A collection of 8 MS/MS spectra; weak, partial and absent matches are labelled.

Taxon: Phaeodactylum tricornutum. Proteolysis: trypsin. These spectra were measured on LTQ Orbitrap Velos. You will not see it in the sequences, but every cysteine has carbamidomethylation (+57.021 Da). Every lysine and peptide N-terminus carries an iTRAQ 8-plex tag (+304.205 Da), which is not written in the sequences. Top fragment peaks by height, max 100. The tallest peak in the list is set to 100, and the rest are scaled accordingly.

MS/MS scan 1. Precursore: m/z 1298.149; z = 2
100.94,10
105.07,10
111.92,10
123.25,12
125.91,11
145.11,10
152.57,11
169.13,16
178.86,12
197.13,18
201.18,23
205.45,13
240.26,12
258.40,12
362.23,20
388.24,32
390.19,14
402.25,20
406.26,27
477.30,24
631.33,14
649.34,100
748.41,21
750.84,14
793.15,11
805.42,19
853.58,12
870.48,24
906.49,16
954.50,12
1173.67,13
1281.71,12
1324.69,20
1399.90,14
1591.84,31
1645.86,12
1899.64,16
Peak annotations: 402.25 = y_4; 406.26 = b_1; 477.30 = b_2; 649.34 = b_4; 748.41 = b_5; 906.49 = b_7; 870.48 = y_10-H3PO4; 1324.69 = y_14-H3PO4; 1591.84 = y_17-H3PO4; 631.33 = b_4-H2O; 169.13 = internal PV-CO; 197.13 = internal PV
Assignment: TAGDVGTPVAPVEETGLAGS[Phospho]GGRL, leaning; TAGDVGTPVAPVEET[Phospho]GLAGSGGRL, doubtful
The doubt is over which residue is modified.
Neutral mass: 2594.283 Da

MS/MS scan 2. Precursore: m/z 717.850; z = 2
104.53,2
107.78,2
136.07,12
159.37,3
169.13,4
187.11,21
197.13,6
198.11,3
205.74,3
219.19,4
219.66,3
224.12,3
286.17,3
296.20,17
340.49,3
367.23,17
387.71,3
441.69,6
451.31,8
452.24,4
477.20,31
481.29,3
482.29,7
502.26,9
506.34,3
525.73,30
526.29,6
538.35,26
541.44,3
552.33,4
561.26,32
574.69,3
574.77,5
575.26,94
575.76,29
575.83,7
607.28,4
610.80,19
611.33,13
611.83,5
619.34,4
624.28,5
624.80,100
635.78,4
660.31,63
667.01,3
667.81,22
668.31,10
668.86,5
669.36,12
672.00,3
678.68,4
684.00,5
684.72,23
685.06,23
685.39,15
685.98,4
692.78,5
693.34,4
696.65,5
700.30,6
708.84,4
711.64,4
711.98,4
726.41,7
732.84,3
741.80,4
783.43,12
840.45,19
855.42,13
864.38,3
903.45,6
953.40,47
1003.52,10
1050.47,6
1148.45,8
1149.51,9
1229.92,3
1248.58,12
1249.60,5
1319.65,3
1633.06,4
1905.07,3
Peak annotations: 187.11 = y_2; 286.17 = y_3; 482.29 = y_5; 441.69 = b_5++; 953.40 = b_6; 477.20 = b_6++; 1050.47 = b_7; 525.73 = b_7++; 1149.51 = b_8; 575.26 = b_8++; 1248.58 = b_9; 624.80 = b_9++; 1319.65 = b_10; 660.31 = b_10++; 367.23 = y_4-H2O; 855.42 = b_6-H3PO4; 611.33 = b_10-H3PO4++; 668.31 = a_3; 668.86 = precursor-H3PO4++; 708.84 = precursor-H2O++; 169.13 = internal PV-CO; 197.13 = internal PV; 296.20 = internal PVV
Assignment: SHS[Phospho]DAAPVVAP, leaning; S[Phospho]HSDAAPVVAP, doubtful
The doubt is over which residue is modified.
Neutral mass: 1433.685 Da

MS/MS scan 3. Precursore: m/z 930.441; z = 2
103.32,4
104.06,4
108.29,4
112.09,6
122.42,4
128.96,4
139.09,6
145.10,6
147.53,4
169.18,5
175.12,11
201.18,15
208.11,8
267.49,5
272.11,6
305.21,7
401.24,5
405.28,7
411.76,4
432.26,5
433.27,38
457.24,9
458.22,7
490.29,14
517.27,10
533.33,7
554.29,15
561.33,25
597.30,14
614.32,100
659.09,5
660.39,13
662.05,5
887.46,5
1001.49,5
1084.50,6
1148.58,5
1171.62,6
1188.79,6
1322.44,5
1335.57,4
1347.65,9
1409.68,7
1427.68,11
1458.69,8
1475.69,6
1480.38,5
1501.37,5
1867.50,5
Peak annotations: 175.12 = y_1; 517.27 = y_5; 614.32 = y_6; 433.27 = b_1; 490.29 = b_2; 561.33 = b_3; 660.39 = b_4; 597.30 = y_6-NH3; 1148.58 = b_10-H3PO4; 405.28 = a_1; 533.33 = a_3; 112.09 = imm. R-NH3; 305.21 = intact tag
Assignment: QGAVTGSSSS[Phospho]PPSTGR, tentative; QGAVTGS[Phospho]SSSPPSTGR, doubtful; QGAVT[Phospho]GSSSSPPSTGR, doubtful; QGAVTGSS[Phospho]SSPPSTGR, doubtful
The doubt is over which residue is modified.
Neutral mass: 1858.867 Da

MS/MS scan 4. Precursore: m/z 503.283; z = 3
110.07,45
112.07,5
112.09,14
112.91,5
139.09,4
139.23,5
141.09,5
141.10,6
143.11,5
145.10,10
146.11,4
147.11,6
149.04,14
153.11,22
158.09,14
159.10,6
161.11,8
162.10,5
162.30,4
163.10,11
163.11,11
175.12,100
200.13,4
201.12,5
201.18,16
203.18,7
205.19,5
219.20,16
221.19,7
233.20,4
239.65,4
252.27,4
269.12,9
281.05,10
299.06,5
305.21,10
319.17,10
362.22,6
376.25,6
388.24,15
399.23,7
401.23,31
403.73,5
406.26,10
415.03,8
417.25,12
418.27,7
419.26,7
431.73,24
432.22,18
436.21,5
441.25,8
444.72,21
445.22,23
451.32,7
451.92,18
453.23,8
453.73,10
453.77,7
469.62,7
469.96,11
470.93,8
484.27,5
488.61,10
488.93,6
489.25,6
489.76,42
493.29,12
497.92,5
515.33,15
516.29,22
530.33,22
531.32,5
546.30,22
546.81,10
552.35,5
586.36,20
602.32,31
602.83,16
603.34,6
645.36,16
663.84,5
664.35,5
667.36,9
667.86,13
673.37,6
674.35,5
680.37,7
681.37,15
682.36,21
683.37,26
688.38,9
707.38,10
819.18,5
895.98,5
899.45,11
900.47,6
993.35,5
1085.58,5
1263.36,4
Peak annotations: 175.12 = y_1; 417.25 = y_3; 530.33 = y_4; 645.36 = y_5; 401.23 = y_6++; 406.26 = b_1; 493.29 = b_2; 707.38 = b_4; 489.76 = b_6++; 546.30 = b_7++; 602.83 = b_8++; 667.36 = b_9++; 158.09 = y_1-NH3; 399.23 = y_3-H2O; 899.45 = y_7-NH3; 112.09 = imm. R-NH3; 305.21 = intact tag; 667.86 = b_9++ isotope
Assignment: TSVDRDIIER, confident
Modifications: only the fixed ones; Elemental formula: C56[13C]7H110N19[15N]O22; Intensity explained: 32%; Neutral mass: 1506.827 Da; Order not shown by the fragments: V3-D4

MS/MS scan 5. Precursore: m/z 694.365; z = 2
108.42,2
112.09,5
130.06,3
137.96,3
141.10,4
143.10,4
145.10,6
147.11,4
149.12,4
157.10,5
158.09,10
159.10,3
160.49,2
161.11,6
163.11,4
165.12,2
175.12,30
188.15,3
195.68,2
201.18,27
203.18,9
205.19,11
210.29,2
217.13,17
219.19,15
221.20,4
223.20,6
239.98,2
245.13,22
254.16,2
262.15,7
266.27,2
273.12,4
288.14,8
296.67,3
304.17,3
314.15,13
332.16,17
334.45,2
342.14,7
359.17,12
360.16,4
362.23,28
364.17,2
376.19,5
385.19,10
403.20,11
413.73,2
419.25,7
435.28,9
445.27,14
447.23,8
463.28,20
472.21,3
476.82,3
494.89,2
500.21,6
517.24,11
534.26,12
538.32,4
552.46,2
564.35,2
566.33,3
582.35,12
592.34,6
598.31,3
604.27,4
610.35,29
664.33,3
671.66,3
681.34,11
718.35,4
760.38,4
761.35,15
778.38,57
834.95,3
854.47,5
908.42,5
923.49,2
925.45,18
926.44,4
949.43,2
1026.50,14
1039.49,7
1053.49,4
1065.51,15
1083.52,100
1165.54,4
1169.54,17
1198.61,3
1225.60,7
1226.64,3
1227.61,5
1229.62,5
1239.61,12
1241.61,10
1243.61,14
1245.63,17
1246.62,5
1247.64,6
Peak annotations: 175.12 = y_1; 262.15 = y_2; 376.19 = y_3; 447.23 = y_4; 534.26 = y_5; 681.34 = y_6; 778.38 = y_7; 925.45 = y_8; 1026.50 = y_9; 362.23 = b_1; 463.28 = b_2; 610.35 = b_3; 854.47 = b_5; 158.09 = y_1-NH3; 245.13 = y_2-NH3; 359.17 = y_3-NH3; 517.24 = y_5-NH3; 332.16 = y_6-H2O++; 760.38 = y_7-H2O; 761.35 = y_7-NH3; 908.42 = y_8-NH3; 445.27 = b_2-H2O; 592.34 = b_3-H2O; 923.49 = b_6-H2O; 435.28 = a_2; 582.35 = a_3; 273.12 = internal SAN; 403.20 = internal PFSA; 604.27 = internal PFSANS; 112.09 = imm. R-NH3
Assignment: GTFPFSANSR, confident
Modifications: only the fixed ones; Elemental formula: C55[13C]7H94N17[15N]O18; Intensity explained: 45%; Neutral mass: 1386.715 Da; Order not shown by the fragments: none

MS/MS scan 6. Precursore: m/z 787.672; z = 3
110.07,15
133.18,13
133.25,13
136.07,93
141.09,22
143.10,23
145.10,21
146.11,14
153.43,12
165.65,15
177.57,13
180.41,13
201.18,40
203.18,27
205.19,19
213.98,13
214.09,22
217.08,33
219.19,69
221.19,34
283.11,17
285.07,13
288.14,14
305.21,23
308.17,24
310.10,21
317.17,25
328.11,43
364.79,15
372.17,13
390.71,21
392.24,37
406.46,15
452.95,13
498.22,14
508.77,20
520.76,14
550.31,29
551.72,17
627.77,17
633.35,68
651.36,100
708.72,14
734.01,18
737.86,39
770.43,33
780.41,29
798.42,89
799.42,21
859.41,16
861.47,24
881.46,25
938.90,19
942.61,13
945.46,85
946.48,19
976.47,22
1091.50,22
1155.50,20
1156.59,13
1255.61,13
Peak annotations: 392.24 = b_1; 550.31 = b_3; 651.36 = b_4; 798.42 = b_5; 945.46 = b_6; 217.08 = y_2-H3PO4; 1155.50 = y_7-H3PO4; 633.35 = b_4-H2O; 780.41 = b_5-H2O; 881.46 = b_6-CH4SO; 136.07 = imm. Y; 305.21 = intact tag
Assignment: SGTTFM[Oxidation]YDDM[Oxidation]KES[Phospho]E, fairly confident
Modifications: oxidation on M6, oxidation on M10 and phosphorylation on S13; Elemental formula: C82[13C]14H150N21[15N]2O39PS2; Intensity explained: 39%; Neutral mass: 2359.994 Da; Order not shown by the fragments: G2-T3, Y7-E14

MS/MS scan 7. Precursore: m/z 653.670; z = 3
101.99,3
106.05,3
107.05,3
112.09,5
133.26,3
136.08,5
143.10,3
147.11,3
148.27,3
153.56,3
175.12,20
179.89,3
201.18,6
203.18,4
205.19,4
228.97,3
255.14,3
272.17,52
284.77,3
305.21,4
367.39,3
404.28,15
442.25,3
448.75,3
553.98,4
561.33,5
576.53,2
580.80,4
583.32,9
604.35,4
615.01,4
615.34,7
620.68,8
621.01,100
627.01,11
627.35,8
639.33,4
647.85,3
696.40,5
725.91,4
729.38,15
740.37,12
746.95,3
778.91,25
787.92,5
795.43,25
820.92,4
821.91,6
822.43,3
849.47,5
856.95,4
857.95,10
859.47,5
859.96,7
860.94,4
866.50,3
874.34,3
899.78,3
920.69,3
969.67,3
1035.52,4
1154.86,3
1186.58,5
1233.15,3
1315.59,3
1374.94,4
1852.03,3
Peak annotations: 175.12 = y_1; 272.17 = y_2; 404.28 = b_1; 696.40 = b_3; 866.50 = b_5; 561.33 = b_7++; 255.14 = y_2-NH3; 740.37 = y_8-H3PO4; 583.32 = y_12-H3PO4++; 647.85 = y_13-H3PO4++; 729.38 = y_14-H3PO4++; 795.43 = b_13-H3PO4++; 621.01 = precursor-H3PO4+++; 112.09 = imm. R-NH3; 136.08 = imm. Y
Assignment: VYELGVRPGSSAS[Phospho]PR, fairly confident
Modifications: phosphorylation on S13; Elemental formula: C75[13C]7H136N24[15N]O28P; Intensity explained: 54%; Neutral mass: 1957.988 Da; Order not shown by the fragments: Y2-E3, L4-G5, V6-R7, P8-S13

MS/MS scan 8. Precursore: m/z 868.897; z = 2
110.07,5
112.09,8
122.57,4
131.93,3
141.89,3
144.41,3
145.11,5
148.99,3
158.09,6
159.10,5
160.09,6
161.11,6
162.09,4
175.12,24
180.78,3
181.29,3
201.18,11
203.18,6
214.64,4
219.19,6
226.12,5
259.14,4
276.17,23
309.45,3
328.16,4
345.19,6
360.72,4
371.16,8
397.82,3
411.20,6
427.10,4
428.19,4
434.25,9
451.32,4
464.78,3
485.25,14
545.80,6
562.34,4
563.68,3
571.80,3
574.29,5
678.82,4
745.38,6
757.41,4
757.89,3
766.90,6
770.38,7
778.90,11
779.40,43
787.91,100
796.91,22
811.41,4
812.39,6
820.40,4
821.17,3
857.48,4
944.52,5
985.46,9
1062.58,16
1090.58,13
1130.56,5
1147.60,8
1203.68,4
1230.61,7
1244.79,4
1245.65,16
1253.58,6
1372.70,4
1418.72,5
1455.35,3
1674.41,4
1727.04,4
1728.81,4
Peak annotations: 175.12 = y_1; 276.17 = y_2; 434.25 = b_1; 1090.58 = b_8; 545.80 = b_8++; 1147.60 = b_9; 574.29 = b_9++; 158.09 = y_1-NH3; 259.14 = y_2-NH3; 345.19 = y_3-H3PO4; 857.48 = b_6-NH3; 944.52 = b_7-NH3; 1130.56 = b_9-NH3; 1062.58 = a_8; 112.09 = imm. R-NH3
Assignment: ERGGGLSEGM[Oxidation]S[Phospho]TR, confident
Modifications: oxidation on M10 and phosphorylation on S11; Elemental formula: C58[13C]7H114N22[15N]O28PS; Intensity explained: 24%; Neutral mass: 1735.779 Da; Order not shown by the fragments: R2-E8, M10-S11